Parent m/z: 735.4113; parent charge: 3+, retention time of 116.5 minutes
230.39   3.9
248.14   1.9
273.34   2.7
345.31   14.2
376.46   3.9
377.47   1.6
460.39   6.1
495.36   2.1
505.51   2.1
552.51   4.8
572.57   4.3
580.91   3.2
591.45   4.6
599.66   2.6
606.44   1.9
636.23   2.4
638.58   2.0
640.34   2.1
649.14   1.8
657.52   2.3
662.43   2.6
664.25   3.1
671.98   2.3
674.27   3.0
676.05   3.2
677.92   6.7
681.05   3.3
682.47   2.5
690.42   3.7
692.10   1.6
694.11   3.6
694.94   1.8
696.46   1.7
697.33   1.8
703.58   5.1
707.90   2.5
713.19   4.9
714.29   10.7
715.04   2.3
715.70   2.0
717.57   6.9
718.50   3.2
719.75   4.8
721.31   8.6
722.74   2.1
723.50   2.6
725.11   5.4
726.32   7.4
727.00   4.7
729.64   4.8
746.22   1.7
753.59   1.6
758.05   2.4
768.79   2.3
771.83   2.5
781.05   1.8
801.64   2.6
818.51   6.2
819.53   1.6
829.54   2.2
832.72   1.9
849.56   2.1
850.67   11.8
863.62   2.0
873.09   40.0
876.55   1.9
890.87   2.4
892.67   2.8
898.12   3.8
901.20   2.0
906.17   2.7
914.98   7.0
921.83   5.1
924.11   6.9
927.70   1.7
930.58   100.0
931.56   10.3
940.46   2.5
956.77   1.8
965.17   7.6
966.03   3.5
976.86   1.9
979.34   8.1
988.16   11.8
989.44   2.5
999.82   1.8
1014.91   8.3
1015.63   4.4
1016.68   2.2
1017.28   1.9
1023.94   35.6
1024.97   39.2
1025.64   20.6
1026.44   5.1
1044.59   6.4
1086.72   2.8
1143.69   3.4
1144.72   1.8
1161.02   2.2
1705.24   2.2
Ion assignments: 345.31 b1, 376.46 y1, 460.39 b2, 505.51 y2, 552.51 y7++, 580.91 y8++, 606.44 y3, 662.43 a4, 677.92 b10++, 690.42 b4, 694.11 y10++, 758.05 y11++, 818.51 b5, 819.53 b5 isotope, 850.67 y5 or b13++, 873.09 y13++, 914.98 b14++, 930.58 y14++, 1044.59 b7, 1086.72 y7-NH3, 1143.69 y8-NH3, 1144.72 y8-NH3 isotope
Candidate sequences:
1. [+229.1629]-N[+0.9840]DMVQLLGPRPFTEK[+229.1629] | 99%
PTMs: a TMT 6/10/11-plex tag on the N-terminus, deamidation on N1 and a TMT 6/10/11-plex tag on K15; Elemental formula: C93[13C]8H164N22[15N]2O28S; Calculated monoisotopic mass: 2203.2077 Da; Precursor error: +2.0 ppm; Matched intensity: 40%; Backbone bonds with an ion: 10 of 14; Precursor neutral mass: 2203.212 Da

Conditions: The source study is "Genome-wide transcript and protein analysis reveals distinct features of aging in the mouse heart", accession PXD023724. The analysed material came from Mus musculus. The sample: strain: Diversity Outbred; material: heart; mixed in run: 10 mice of ages 6, 12 and 18 months, both sexes. The proteins underwent trypsin digestion. The peptide ions were fragmented by CID; the mass spectrometer was Orbitrap Fusion. The fragment scans are low resolution (about ±0.5 m/z).